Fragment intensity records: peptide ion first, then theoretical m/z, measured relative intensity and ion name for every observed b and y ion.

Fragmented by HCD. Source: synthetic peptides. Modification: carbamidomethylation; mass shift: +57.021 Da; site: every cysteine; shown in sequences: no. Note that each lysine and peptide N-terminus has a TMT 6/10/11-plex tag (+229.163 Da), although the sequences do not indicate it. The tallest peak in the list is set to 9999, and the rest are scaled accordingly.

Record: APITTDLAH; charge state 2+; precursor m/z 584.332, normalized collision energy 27
(156.077, 9999) "y1";(227.114, 2800) "y2";(228.116, 300) "y4++";(301.207, 1400) "b1";(340.198, 1000) "y3";(455.225, 200) "y4";(511.344, 700) "b3";(556.273, 100) "y5";(612.392, 400) "b4";(713.440, 300) "b5";
(828.466, 3601) "b6";(867.457, 700) "y8";(941.551, 2400) "b7";(1012.588, 6401) "b8"

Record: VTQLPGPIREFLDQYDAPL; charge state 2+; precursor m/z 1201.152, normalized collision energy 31
(229.155, 2325) "y2";(329.239, 1163) "b1";(430.286, 465) "b2";(558.345, 1860) "b3";(671.429, 3257) "b4";(706.341, 233) "y6";(734.430, 233) "b11++";(790.972, 233) "b12++";(825.503, 233) "b6";(848.485, 5000) "b13++";
(912.514, 814) "b14++";(994.046, 930) "b15++";(1035.640, 233) "b8";(1051.560, 9999) "b16++";(1087.078, 5932) "b17++";(1135.605, 465) "b18++";(1695.963, 233) "b13";(1730.875, 930) "y15"

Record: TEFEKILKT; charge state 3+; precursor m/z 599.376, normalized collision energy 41
(331.218, 5497) "b1";(460.260, 7797) "b2";(477.323, 8300) "y2";(530.878, 3999) "y5++";(547.318, 8998) "b5++";(590.407, 9701) "y3";(595.400, 2099) "y6++";(603.860, 6000) "b6++";(607.329, 4099) "b3";(660.402, 8197) "b7++";
(668.934, 6699) "y7++";(703.492, 5698) "y4";(733.455, 5400) "y8++";(736.371, 9999) "b4";(1093.629, 2800) "b5";(1206.714, 1400) "b6"

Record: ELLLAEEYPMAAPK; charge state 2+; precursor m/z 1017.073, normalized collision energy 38
(359.213, 3300) "b1";(376.276, 2500) "y1";(472.297, 4599) "b2";(473.328, 9999) "y2";(544.366, 2300) "y3";(585.381, 5400) "b3";(615.403, 1200) "y4";(698.465, 3899) "b4";(769.502, 2500) "b5";(843.496, 2600) "y6";
(898.545, 2199) "b6";(1006.559, 600) "y7";(1027.587, 3100) "b7";(1190.651, 1600) "b8";(1264.645, 200) "y9";(1335.682, 300) "y10";(1418.744, 200) "b10"

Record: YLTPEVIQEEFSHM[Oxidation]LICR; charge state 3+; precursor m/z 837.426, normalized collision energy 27
(175.119, 2221) "y1";(335.150, 4443) "y2";(423.210, 2221) "y6++";(448.234, 2221) "y3";(506.318, 1111) "b2";(540.260, 2221) "y8++";(561.318, 2221) "y4";(604.781, 2221) "y9++";(607.365, 4443) "b3";(669.302, 1111) "y10++";
(708.353, 3332) "y5";(733.332, 2221) "y11++";(789.874, 2221) "y12++";(833.461, 8886) "b5";(839.408, 1111) "y13++";(845.412, 3332) "y6";(901.962, 1111) "b13++";(932.529, 9999) "b6";(952.456, 1111) "y15++";(975.479, 2221) "b14++";
(1002.979, 1111) "y16++";(1032.021, 2221) "b15++";(1045.613, 5556) "b7";(1079.512, 2221) "y8";(1088.563, 2221) "b16++";(1173.672, 1111) "b8";(1208.555, 2221) "y9";(1337.598, 2221) "y10";(1465.656, 1111) "y11"

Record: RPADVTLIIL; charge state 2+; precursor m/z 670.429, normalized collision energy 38
(132.102, 200) "y1";(245.186, 1600) "y2";(384.732, 300) "b5++";(386.271, 500) "b1";(435.256, 3798) "b6++";(491.798, 9999) "b7++";(548.340, 4399) "b8++";(604.882, 500) "b9++";(669.388, 800) "b4";(671.470, 400) "y6";
(768.457, 200) "b5";(869.504, 1100) "b6";(954.587, 1200) "y9";(982.588, 2400) "b7";(1095.672, 1200) "b8"

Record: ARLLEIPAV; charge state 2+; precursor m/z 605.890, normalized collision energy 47
(118.086, 400) "y1";(189.123, 1400) "y2";(286.176, 2300) "y3";(301.207, 700) "b1";(342.242, 1600) "b4++";(406.763, 9999) "b5++";(455.790, 200) "y8++";(457.308, 1500) "b2";(463.305, 600) "b6++";(511.832, 800) "b7++";
(547.350, 100) "b8++";(570.393, 700) "b3";(683.477, 1200) "b4";(812.519, 5600) "b5";(925.603, 300) "b6"

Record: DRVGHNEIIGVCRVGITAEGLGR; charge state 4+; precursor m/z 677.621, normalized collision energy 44
(175.119, 5200) "y1";(232.140, 800) "y2";(251.153, 1200) "b2++";(329.198, 400) "b4++";(345.197, 1500) "b1";(346.516, 400) "b7+++";(397.727, 1200) "b5++";(402.246, 4699) "y4";(454.749, 2700) "b6++";(501.298, 400) "b2";
(519.270, 9999) "b7++";(531.289, 1100) "y5";(564.828, 500) "y11++";(575.812, 4599) "b8++";(579.312, 500) "b13+++";(600.367, 300) "b3";(602.326, 1800) "y6";(631.342, 500) "b15+++";(632.354, 2300) "b9++";(644.843, 400) "y12++";
(657.388, 700) "b4";(660.865, 4799) "b10++";(669.037, 400) "b16+++";(694.377, 300) "y13++";(702.719, 400) "b17+++";(703.373, 3100) "y7";(710.399, 1300) "b11++";(722.888, 2500) "y14++";(726.399, 600) "b18+++";(769.413, 600) "b19+++";
(779.430, 2400) "y15++";(788.420, 900) "b20+++";(794.447, 400) "b5";(816.457, 800) "y8";(835.972, 1700) "y16++";(873.479, 3200) "y9";(900.493, 700) "y17++";(957.515, 600) "y18++";(972.547, 2099) "y10";(1037.533, 600) "b7"

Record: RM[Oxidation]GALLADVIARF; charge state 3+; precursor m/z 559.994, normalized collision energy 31
(387.728, 2500) "b5++";(444.270, 5000) "b6++";(479.789, 2500) "b7++";(506.309, 5000) "y4";(537.302, 9999) "b8++";(586.837, 5000) "b9++";(605.377, 7499) "y5";(720.404, 5000) "y6";(791.441, 5000) "y7"

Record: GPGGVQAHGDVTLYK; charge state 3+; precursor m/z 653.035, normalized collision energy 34
(287.192, 500) "b1";(376.276, 2300) "y1";(467.259, 2900) "b8++";(495.770, 1999) "b9++";(498.287, 1600) "b4";(539.339, 5097) "y2";(553.283, 9999) "b10++";(581.327, 2400) "y8++";(597.356, 2199) "b5";(602.817, 3899) "b11++";
(616.845, 700) "y9++";(652.423, 3601) "y3";(680.875, 100) "y10++";(709.883, 700) "b13++";(725.414, 3501) "b6";(753.471, 5698) "y4";(791.415, 300) "b14++";(796.451, 5898) "b7";(835.957, 200) "y14++";(852.539, 1899) "y5";
(933.510, 200) "b8";(967.566, 1200) "y6";(1024.588, 4599) "y7";(1161.646, 500) "y8";(1232.684, 200) "y9"

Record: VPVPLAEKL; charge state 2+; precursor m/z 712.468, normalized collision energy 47
(329.239, 9999) "b1";(426.291, 1999) "b2";(489.360, 3100) "y2";(525.360, 1400) "b3";(618.402, 1700) "y3";(689.440, 2700) "y4";(735.497, 200) "b5";(802.524, 900) "y5";(899.576, 3100) "y6";(998.645, 200) "y7";
(1095.698, 400) "y8"

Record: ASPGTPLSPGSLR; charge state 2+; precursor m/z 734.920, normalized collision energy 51
(175.119, 7699) "y1";(288.203, 1100) "y2";(301.207, 9999) "b1";(375.235, 500) "y3";(388.239, 7299) "b2";(432.257, 400) "y4";(464.267, 100) "y9++";(485.292, 200) "b3";(529.309, 2300) "y5";(542.314, 3501) "b4";
(616.341, 1300) "y6";(643.361, 3300) "b5";(729.425, 200) "y7";(740.414, 200) "b6";(826.478, 1300) "y8";(853.498, 200) "b7";(984.547, 100) "y10";(1037.583, 200) "b9";(1081.600, 300) "y11";(1294.720, 100) "b12"

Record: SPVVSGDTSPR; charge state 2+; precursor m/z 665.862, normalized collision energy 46
(175.119, 9999) "y1";(272.172, 2500) "y2";(317.202, 3999) "b1";(359.204, 1000) "y3";(414.255, 300) "b2";(460.251, 6699) "y4";(513.323, 3798) "b3";(575.278, 200) "y5";(612.392, 1700) "b4";(632.300, 400) "y6";
(699.424, 600) "b5";(719.332, 800) "y7";(756.445, 300) "b6";(818.400, 800) "y8";(871.472, 1500) "b7";(917.469, 400) "y9";(1014.521, 1200) "y10"

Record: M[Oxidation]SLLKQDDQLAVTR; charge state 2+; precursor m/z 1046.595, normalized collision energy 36
(175.119, 3000) "y1";(276.167, 1100) "y2";(375.235, 700) "y3";(377.206, 600) "b1";(446.272, 800) "y4";(464.238, 300) "b2";(559.356, 600) "y5";(577.322, 500) "b3";(645.878, 200) "b7++";(687.415, 9999) "y6";
(690.406, 300) "b4";(701.896, 500) "y10++";(703.392, 200) "b8++";(758.438, 700) "y11++";(767.421, 300) "b9++";(802.442, 6601) "y7";(814.980, 1200) "y12++";(823.963, 300) "b10++";(858.496, 1400) "y13++";(859.482, 900) "b11++";
(909.016, 300) "b12++";(917.469, 1000) "y8";(1045.527, 1600) "y9";(1290.749, 400) "b7";(1402.785, 1200) "y10";(1405.776, 500) "b8";(1515.869, 500) "y11";(1628.953, 500) "y12";(1715.985, 600) "y13";(1717.956, 300) "b11"